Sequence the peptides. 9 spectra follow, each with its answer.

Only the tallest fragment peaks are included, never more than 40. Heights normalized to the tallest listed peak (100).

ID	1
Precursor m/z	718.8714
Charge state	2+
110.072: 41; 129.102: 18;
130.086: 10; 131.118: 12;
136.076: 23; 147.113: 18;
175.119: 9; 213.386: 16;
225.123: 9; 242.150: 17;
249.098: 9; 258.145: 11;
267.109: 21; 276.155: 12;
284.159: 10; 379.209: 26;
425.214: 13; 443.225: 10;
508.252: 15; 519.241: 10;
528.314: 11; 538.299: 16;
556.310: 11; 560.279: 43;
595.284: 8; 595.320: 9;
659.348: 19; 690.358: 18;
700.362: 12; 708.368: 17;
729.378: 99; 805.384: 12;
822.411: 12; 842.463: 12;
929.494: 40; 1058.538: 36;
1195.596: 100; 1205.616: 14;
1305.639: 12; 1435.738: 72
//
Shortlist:
1) IQHESIPLNEEK [99%]
Assignments: 147.113 is y1; 276.155 is y2; 519.241 is y4; 729.378 is y6; 842.463 is y7; 929.494 is y8; 1058.538 is y9; 1195.596 is y10; 242.150 is b2; 379.209 is b3; 508.252 is b4; 595.284 is b5; 708.368 is b6; 129.102 is y1-18; 130.086 is y1-17; 258.145 is y2-18; 1305.639 is y11-18; 225.123 is b2-17; 690.358 is b6-18; 249.098 is internal HE-18; 267.109 is internal HE; 110.072 is immonium H

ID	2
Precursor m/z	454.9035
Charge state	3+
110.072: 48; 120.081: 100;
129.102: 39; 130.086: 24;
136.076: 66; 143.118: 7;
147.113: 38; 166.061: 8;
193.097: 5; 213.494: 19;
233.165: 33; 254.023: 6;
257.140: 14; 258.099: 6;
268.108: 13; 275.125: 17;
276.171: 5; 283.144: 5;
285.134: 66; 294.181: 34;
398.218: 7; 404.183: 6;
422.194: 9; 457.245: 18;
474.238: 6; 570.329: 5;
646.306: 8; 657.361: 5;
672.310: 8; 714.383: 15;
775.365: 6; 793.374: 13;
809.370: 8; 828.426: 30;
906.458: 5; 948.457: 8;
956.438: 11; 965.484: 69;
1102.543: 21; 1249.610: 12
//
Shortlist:
1) IFHHNGSLYFK [99%]
Assignments: 147.113 is y1; 294.181 is y2; 457.245 is y3; 570.329 is y4; 657.361 is y5; 714.383 is y6; 828.426 is y7; 965.484 is y8; 1102.543 is y9; 1249.610 is y10; 398.218 is b3; 793.374 is b7; 906.458 is b8; 129.102 is y1-18; 130.086 is y1-17; 276.171 is y2-18; 948.457 is y8-17; 474.238 is y8-18(2+); 775.365 is b7-18; 233.165 is a2; 257.140 is internal FH-28; 275.125 is internal HH; 285.134 is internal FH; 422.194 is internal FHH; 110.072 is immonium H; 120.081 is immonium F; 136.076 is immonium Y

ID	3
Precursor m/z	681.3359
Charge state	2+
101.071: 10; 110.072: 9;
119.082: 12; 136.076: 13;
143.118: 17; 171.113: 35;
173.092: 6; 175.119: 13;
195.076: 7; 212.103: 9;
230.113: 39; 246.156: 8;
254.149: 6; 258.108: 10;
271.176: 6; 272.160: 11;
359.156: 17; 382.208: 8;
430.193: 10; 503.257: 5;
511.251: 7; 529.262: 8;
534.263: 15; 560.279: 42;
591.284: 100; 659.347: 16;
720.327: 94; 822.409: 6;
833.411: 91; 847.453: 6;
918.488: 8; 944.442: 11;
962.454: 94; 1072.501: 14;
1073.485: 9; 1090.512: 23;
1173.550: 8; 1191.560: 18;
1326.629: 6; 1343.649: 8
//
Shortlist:
1) VATQELEGGNSTR [99%]
Assignments: 175.119 is y1; 534.263 is y5; 591.284 is y6; 720.327 is y7; 833.411 is y8; 962.454 is y9; 1090.512 is y10; 1191.560 is y11; 171.113 is b2; 272.160 is b3; 529.262 is b5; 944.442 is y9-18; 1072.501 is y10-18; 1073.485 is y10-17; 1173.550 is y11-18; 254.149 is b3-18; 382.208 is b4-18; 511.251 is b5-18; 143.118 is a2; 173.092 is internal AT; 212.103 is internal TQ-18; 230.113 is internal TQ; 258.108 is internal QE; 359.156 is internal TQE; 430.193 is internal ATQE; 101.071 is immonium Q

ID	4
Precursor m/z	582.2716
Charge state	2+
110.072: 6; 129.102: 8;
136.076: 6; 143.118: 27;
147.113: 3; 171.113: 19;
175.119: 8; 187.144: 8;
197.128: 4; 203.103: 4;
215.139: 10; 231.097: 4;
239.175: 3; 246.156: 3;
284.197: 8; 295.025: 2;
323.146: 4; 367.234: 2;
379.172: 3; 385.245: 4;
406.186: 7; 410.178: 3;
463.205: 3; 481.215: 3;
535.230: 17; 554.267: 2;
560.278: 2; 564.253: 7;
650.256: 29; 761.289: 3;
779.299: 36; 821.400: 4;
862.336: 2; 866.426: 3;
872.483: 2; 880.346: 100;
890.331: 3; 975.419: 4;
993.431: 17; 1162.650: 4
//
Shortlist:
1) GLITEDEC[Carbamidomethyl]AR [99%]
Assignments: 175.119 is y1; 246.156 is y2; 406.186 is y3; 535.230 is y4; 650.256 is y5; 779.299 is y6; 880.346 is y7; 993.431 is y8; 171.113 is b2; 284.197 is b3; 385.245 is b4; 761.289 is y6-18; 862.336 is y7-18; 975.419 is y8-18; 367.234 is b4-18; 143.118 is a2; 187.144 is internal IT-28; 197.128 is internal IT-18; 203.103 is internal TE-28; 215.139 is internal IT; 231.097 is internal TE

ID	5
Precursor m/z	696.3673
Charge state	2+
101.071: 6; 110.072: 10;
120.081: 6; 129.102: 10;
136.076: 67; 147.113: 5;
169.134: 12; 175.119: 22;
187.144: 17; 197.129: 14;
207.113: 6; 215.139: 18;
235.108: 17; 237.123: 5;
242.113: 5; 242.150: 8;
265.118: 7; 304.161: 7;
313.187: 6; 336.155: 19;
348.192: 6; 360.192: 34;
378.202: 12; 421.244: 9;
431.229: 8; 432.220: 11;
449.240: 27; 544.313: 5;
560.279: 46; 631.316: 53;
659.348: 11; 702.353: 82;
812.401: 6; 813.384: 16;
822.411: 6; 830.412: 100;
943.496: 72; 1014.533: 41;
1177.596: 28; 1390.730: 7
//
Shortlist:
1) LTYALQAAQQER [99%]
Assignments: 175.119 is y1; 304.161 is y2; 432.220 is y3; 560.279 is y4; 631.316 is y5; 702.353 is y6; 830.412 is y7; 943.496 is y8; 1014.533 is y9; 1177.596 is y10; 215.139 is b2; 378.202 is b3; 449.240 is b4; 812.401 is y7-18; 813.384 is y7-17; 197.129 is b2-18; 360.192 is b3-18; 431.229 is b4-18; 544.313 is b5-18; 187.144 is a2; 421.244 is a4; 207.113 is internal YA-28; 235.108 is internal YA; 237.123 is internal TY-28; 242.150 is internal LQ; 265.118 is internal TY; 313.187 is internal ALQ; 336.155 is internal TYA; 348.192 is internal YAL; 101.071 is immonium Q; 136.076 is immonium Y

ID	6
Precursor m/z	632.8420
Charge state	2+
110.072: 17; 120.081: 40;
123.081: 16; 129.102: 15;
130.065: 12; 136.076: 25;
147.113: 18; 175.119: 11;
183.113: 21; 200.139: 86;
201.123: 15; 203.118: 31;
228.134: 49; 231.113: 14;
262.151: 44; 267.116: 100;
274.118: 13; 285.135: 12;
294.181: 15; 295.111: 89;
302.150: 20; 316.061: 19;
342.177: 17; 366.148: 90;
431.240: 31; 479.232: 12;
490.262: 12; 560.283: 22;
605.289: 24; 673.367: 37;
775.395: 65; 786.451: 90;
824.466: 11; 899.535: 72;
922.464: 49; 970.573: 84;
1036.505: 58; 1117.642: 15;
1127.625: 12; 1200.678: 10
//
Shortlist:
1) M[Oxidation]FAILLEHFK [99%]
Assignments: 147.113 is y1; 294.181 is y2; 431.240 is y3; 560.283 is y4; 673.367 is y5; 786.451 is y6; 899.535 is y7; 970.573 is y8; 1117.642 is y9; 295.111 is b2; 366.148 is b3; 479.232 is b4; 129.102 is y1-18; 231.113 is b2-64; 302.150 is b3-64; 267.116 is a2; 285.135 is internal HF; 110.072 is immonium H; 120.081 is immonium F

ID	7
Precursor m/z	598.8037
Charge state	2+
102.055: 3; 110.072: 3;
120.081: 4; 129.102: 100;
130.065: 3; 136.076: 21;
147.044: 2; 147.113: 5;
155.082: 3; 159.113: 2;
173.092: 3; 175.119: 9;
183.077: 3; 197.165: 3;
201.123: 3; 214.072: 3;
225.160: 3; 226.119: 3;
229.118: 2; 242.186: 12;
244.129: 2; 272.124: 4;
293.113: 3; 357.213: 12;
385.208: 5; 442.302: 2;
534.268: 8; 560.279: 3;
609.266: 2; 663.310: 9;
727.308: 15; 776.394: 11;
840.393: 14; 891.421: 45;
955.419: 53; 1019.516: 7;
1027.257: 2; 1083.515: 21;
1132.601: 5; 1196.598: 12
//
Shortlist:
1) LKDIEFM[Oxidation]ER [99%]
Assignments: 175.119 is y1; 727.308 is y5; 840.393 is y6; 955.419 is y7; 1083.515 is y8; 242.186 is b2; 357.213 is b3; 534.268 is y4-64; 663.310 is y5-64; 776.394 is y6-64; 891.421 is y7-64; 1019.516 is y8-64; 225.160 is b2-17; 1196.598 is precursor; 102.055 is immonium E; 120.081 is immonium F

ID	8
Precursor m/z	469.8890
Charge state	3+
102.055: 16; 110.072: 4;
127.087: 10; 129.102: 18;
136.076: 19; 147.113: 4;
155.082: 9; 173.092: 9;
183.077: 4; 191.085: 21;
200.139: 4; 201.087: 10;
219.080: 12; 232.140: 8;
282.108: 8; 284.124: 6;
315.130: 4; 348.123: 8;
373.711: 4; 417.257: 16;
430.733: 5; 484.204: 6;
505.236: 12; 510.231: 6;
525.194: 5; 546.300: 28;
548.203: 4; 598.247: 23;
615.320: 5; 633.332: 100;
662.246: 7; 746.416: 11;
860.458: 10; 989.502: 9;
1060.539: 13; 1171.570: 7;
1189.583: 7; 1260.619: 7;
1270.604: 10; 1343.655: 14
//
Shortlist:
1) M[Oxidation]AEAENLSENRK [99%]
Assignments: 147.113 is y1; 417.257 is y3; 546.300 is y4; 633.332 is y5; 746.416 is y6; 373.711 is y6(2+); 860.458 is y7; 430.733 is y7(2+); 989.502 is y8; 1060.539 is y9; 1189.583 is y10; 1260.619 is y11; 219.080 is b2; 348.123 is b3; 548.203 is b5; 662.246 is b6; 129.102 is y1-18; 615.320 is y5-18; 1171.570 is y10-18; 155.082 is b2-64; 284.124 is b3-64; 484.204 is b5-64; 598.247 is b6-64; 191.085 is a2; 173.092 is internal AE-28; 183.077 is internal AE-18; 201.087 is internal AE; 315.130 is internal AEN; 102.055 is immonium E

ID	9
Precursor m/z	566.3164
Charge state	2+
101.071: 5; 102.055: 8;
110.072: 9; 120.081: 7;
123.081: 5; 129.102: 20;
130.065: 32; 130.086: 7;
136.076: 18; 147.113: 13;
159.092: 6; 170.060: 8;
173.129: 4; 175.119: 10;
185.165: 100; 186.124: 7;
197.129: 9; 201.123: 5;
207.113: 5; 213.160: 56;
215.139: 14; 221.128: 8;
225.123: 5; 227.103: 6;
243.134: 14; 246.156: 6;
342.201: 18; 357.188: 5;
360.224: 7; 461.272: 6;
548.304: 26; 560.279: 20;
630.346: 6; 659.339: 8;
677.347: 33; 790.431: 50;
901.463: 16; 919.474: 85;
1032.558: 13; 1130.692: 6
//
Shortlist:
1) VLELESTNVK [99%]
Assignments: 147.113 is y1; 360.224 is y3; 461.272 is y4; 548.304 is y5; 677.347 is y6; 790.431 is y7; 919.474 is y8; 1032.558 is y9; 213.160 is b2; 342.201 is b3; 129.102 is y1-18; 130.086 is y1-17; 659.339 is y6-18; 901.463 is y8-18; 185.165 is a2; 215.139 is internal LE-28; 225.123 is internal LE-18; 243.134 is internal LE; 102.055 is immonium E

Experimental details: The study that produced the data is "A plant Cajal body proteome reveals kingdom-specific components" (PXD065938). The sample material stems from Nicotiana benthamiana. For digestion, trypsin was used. Multiply charged fragments may be listed at their singly charged m/z, since the data were charge-deconvoluted.